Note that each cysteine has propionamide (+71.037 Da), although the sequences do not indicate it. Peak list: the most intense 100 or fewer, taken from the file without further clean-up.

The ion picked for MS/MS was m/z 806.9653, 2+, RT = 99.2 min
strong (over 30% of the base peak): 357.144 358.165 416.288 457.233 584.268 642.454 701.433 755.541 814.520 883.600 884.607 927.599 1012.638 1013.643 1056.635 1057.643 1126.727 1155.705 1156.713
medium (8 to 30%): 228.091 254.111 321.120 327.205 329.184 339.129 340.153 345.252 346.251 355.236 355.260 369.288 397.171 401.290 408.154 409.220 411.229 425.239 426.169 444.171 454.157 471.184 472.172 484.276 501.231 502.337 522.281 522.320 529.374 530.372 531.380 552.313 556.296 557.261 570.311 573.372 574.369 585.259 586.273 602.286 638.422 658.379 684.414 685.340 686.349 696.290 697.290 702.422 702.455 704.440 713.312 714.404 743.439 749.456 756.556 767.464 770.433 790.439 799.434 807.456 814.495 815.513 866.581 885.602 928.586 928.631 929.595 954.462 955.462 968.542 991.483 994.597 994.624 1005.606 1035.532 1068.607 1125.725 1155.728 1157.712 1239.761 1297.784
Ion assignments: [(340.153, "b3-H2O"), (355.236, "internal-IIQ"), (358.165, "b3"), (401.290, "y3"), (457.233, "b4"), (484.276, "internal-EIIQ"), (502.337, "y4"), (556.296, "b5"), (573.372, "y5"), (684.414, "y6-NH3"), (685.340, "b6"), (686.349, "b6 iso1"), (701.433, "y6"), (814.520, "y7"), (927.599, "y8"), (1056.635, "y9"), (1057.643, "y9 iso1"), (1155.705, "y10"), (1156.713, "y10 iso1"), (1157.712, "y10 iso2")]
Peptide: EVEVVEIIQATIIR selected as M+1 0.90
PTMs: none
Formula: C72H126N18O23
Theoretical neutral mass: 1610.9243 Da
Bonds covered: 9 of 13
Order not shown by the fragments: E1-E3, I12-R14

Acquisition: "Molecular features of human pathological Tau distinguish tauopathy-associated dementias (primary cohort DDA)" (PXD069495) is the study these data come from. Sample source (organism): Homo sapiens. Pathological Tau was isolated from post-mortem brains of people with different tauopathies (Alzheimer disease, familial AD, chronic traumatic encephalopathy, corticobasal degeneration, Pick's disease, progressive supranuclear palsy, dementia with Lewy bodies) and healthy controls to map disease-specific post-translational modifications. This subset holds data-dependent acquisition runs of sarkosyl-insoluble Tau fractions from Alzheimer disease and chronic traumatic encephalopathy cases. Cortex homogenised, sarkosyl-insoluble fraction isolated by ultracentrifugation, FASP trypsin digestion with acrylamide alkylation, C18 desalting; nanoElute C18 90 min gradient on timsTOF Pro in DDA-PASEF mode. The sample: material: cerebral cortex; clinical group: Alzheimer disease; extract: sarkosyl-insoluble fraction. Proteins were proteolysed with trypsin. Recorded on timsTOF Pro.